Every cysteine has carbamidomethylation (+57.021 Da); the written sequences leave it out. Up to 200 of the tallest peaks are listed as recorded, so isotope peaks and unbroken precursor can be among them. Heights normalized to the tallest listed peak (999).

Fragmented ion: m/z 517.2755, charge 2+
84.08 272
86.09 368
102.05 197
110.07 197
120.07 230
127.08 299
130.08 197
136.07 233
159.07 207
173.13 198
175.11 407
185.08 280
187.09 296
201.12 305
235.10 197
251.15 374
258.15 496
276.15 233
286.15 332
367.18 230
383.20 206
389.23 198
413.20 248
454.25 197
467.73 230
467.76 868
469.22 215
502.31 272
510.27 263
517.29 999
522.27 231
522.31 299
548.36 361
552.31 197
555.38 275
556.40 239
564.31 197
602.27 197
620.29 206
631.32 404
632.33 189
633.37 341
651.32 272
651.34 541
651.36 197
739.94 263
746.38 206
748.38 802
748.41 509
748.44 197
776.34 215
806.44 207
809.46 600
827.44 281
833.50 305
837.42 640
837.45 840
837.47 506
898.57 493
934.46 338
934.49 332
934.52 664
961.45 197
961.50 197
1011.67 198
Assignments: 276.15 y2 +EK, 389.23 y3 +L, 633.37 y5 +ML, 748.38 y6 +D, 934.46 y7 +W, 467.73 y7^2+, 286.15 b2 +VW, 130.08 y1-NH3, 84.08 K-NH3 immonium
Peptide call: VWDMLLEK
Confidence in the match: 90%
PTMs: none
Calculated mass: 1032.5314 Da
Matched intensity: 14%
Backbone bonds with an ion: 5 of 7
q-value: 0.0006
Organism: Homo sapiens
Order not fixed by the main ion series: M4-L5, E7-K8

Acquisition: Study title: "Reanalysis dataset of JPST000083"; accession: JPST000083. Taxonomy: Homo sapiens. The sample: strain: 414C2 induced pluripotent stem cell line; material: cells. The digesting enzyme was trypsin. For these measurements the instrument was TripleTOF 5600.